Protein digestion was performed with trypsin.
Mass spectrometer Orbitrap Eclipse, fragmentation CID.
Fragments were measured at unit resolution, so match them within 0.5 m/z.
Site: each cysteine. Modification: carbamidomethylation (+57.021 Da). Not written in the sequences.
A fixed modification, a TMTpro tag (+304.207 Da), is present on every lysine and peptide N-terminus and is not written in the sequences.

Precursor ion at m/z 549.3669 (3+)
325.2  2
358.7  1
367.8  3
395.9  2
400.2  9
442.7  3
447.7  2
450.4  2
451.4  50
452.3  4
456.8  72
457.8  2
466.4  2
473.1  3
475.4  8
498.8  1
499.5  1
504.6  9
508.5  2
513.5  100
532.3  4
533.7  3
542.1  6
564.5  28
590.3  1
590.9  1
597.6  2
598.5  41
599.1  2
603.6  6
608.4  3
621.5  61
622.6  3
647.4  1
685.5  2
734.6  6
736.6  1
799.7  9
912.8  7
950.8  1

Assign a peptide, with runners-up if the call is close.
AVPLNLIGLK
How sure: very high

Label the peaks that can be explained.
451.4 y1
564.5 y2
621.5 y3
734.6 y4
367.8 y4 2+
475.4 b2
799.7 b5
400.2 b5 2+
912.8 b6
456.8 b6 2+
513.5 b7 2+
542.1 b8 2+
598.5 b9 2+
603.6 y3-H2O
504.6 b7-H2O 2+
452.3 y1 iso1
622.6 y3 iso1

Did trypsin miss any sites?
Missed sites: 0.

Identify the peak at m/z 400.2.
m/z 400.2 is b5 2+: the first 5 residues (AVPLN), charge 2+.

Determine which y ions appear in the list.
y1, y2, y3 and y4.

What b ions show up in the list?
b2, b5, b6, b7, b8 and b9.